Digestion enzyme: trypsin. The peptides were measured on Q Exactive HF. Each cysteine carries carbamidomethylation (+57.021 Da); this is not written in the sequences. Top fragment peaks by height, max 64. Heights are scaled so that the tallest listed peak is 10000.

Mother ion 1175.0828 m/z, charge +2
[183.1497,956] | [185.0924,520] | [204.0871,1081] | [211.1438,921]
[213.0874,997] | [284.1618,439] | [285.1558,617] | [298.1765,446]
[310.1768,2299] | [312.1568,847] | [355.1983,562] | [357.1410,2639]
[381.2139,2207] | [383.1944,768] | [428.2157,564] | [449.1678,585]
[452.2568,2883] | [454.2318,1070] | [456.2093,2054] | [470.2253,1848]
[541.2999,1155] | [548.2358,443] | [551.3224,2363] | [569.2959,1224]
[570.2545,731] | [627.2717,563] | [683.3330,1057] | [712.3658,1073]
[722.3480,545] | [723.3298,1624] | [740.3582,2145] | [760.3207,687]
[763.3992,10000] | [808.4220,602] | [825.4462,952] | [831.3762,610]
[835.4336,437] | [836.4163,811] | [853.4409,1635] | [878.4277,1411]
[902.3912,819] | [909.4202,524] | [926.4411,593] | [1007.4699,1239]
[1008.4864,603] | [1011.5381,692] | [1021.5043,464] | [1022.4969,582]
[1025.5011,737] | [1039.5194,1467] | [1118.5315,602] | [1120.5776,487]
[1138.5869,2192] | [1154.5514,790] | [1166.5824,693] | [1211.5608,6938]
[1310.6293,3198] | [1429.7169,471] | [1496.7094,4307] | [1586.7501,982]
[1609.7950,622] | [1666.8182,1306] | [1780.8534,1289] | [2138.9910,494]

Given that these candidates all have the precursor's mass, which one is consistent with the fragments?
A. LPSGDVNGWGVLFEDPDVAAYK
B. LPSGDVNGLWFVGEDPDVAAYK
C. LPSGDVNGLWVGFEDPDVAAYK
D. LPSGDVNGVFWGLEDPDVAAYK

Option: C; peptide: LPSGDVNGLWVGFEDPDVAAYK. Ion types: b and y; matched: 23 for A, 24 for B, 26 for C and 20 for D.

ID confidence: 99%
Assigned peaks: a2 at 183.1497, internal PS at 185.0924, b2 at 211.1438, internal DP at 213.0874, internal NGL at 285.1558, b3 at 298.1765, y2 at 310.1768, internal PDV at 312.1568, b4 at 355.1983, internal PSGD at 357.1410, y3 at 381.2139, internal PDVA at 383.1944, internal GFED at 449.1678, y4 at 452.2568, internal PDVAA at 454.2318, internal PSGDV at 456.2093, b5 at 470.2253, a6 at 541.2999, y5 at 551.3224, b6 at 569.2959, internal PSGDVN at 570.2545, b7 at 683.3330, a8 at 712.3658, b8-H2O at 722.3480, b8-NH3 at 723.3298, b8 at 740.3582, y7 at 763.3992, a9 at 825.4462, b9-H2O at 835.4336, b9-NH3 at 836.4163, b9 at 853.4409, y8 at 878.4277, y9 at 1007.4699, b10-H2O at 1021.5043, b10-NH3 at 1022.4969, b10 at 1039.5194, y21^2 at 1118.5315, b11-H2O at 1120.5776, b11 at 1138.5869, y11 at 1211.5608, y12 at 1310.6293, y13 at 1496.7094, b15 at 1586.7501, y14 at 1609.7950, y15 at 1666.8182, y16 at 1780.8534, y20 at 2138.9910